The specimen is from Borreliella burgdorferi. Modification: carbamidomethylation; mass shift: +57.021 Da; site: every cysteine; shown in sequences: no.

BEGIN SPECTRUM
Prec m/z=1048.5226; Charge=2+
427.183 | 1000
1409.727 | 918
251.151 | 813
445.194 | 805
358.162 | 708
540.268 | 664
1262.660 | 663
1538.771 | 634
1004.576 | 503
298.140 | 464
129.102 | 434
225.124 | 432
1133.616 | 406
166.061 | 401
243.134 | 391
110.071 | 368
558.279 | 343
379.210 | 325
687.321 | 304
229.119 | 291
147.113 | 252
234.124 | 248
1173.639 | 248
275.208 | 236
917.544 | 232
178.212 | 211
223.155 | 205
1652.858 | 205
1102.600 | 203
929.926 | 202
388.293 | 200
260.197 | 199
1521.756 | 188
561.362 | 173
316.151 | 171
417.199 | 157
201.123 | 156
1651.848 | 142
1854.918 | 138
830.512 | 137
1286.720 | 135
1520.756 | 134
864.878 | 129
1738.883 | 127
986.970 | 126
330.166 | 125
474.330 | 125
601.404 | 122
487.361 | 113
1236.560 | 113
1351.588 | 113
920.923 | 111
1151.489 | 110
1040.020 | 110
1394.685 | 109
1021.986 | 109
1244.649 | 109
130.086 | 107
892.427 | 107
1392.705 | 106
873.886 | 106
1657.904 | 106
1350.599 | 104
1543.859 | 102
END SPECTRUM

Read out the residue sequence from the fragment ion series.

Given a precursor m/z of 1048.5226 and a charge of 2+, the neutral mass equals 2095.031 Da.

y-ion series, C-terminus onward, starting at 19.018 (water plus a proton):
y1 147.113: +128.095 = K
y2 275.208: +128.095 = K
y3 388.293: +113.085 = L/I
y4 487.361: +99.068 = V
y5 601.404: +114.043 = N
y7 830.512: +229.108 = possibly Q + T
y8 917.544: +87.032 = S
y9 1004.576: +87.032 = S
y10 1133.616: +129.040 = E
y11 1262.660: +129.044 = E
y12 1409.727: +147.067 = F
y13 1538.771: +129.044 = E
y14 1651.848: +113.077 = L/I
y15 1738.883: +87.035 = S
Beyond the last y ion, up to the whole peptide (MH+): 357.15 = residues left unassigned

With a proton (1.007) as the starting point, the b ladder from the N-terminus reads:
b2 243.134: +242.127 = possibly E + L/I, or K + N
b3 358.162: +115.028 = D
b4 445.194: +87.032 = S
b5 558.279: +113.085 = L/I
b6 687.321: +129.042 = E

Reading, N- to C-terminus: {242.127}DSLEFEESS{229.108}NVLKK (unresolved stretches are given as masses). L is written for L/I.

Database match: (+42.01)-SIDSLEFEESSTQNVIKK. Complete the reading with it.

(+42.01)-SI weighs 242.127, for the gap of 242.127.
TQ weighs 229.106, for the gap of 229.108.
Peptide mass: 2095.032 Da (calculated).

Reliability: confident
Identified fragments:
129.10 → y1-H2O
130.09 → y1-NH3
147.11 → y1
201.12 → int(SL)
225.12 → b2-H2O
229.12 → int(ID)
243.13 → b2
275.21 → y2
298.14 → int(IDS-H2O)
316.15 → int(IDS)
330.17 → a3
358.16 → b3
388.29 → y3
417.20 → a4
427.18 → b4-H2O
445.19 → b4
487.36 → y4
540.27 → b5-H2O
558.28 → b5
601.40 → y5
687.32 → b6
830.51 → y7
917.54 → y8
1004.58 → y9
1040.02 → parent-NH3 2+
1133.62 → y10
1244.65 → y11-H2O
1262.66 → y11
1392.71 → y12-NH3
1409.73 → y12
1520.76 → y13-H2O
1521.76 → y13-NH3
1538.77 → y13
1651.85 → y14
1652.86 → y14 M+1
1738.88 → y15